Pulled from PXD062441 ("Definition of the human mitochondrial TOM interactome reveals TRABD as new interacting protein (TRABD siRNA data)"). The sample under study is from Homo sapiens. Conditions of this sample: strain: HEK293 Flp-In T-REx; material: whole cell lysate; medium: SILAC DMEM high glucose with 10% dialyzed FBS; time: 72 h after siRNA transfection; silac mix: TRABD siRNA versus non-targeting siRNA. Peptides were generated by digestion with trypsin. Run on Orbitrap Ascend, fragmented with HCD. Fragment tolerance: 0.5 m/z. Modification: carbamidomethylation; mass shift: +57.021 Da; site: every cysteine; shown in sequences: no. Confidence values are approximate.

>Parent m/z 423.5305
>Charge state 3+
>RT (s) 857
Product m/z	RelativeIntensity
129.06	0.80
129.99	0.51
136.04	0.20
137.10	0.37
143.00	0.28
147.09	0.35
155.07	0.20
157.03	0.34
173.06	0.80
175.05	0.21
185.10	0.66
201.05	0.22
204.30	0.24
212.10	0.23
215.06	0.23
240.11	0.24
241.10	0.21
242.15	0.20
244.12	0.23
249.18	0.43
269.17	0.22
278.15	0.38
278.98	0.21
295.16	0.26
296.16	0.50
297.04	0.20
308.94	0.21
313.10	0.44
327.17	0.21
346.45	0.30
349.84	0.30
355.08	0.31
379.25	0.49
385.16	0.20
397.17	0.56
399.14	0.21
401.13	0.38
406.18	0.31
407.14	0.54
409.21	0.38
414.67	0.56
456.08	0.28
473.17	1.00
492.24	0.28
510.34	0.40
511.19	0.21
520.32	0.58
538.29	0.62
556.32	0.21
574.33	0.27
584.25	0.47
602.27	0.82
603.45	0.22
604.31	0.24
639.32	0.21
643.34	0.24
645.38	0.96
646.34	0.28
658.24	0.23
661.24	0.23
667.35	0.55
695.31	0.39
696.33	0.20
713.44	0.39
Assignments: y(1) +R(+10.01) 185.10 | y(2) +Q 313.10 | y(3) +C 473.17 | y(4) +E 602.27 | b(2) +ER(+10.01) 296.16 | b(4) +EL 538.29 | b(5) +E 667.35 | y(2)-18 295.16 | b(2)-18 278.15 | a(3) 397.17 | y(4) isotope 603.45
Proposed peptides:
1) ER(+10.01)ELEECQR(+10.01) - confident
Elemental formula: C36[13C]12H81N9[15N]8O20S; Calculated monoisotopic mass: 1267.5730 Da; Precursor error: -2.6 ppm; Cleavages seen: 6 of 8; Protein match: E3 ubiquitin-protein ligase CHIP (STUB1, Q9UNE7); Residues: 174-182; Organism: Homo sapiens; Neutral mass: 1267.570 Da; Order not fixed by the main ion series: E1-R2, E3-L4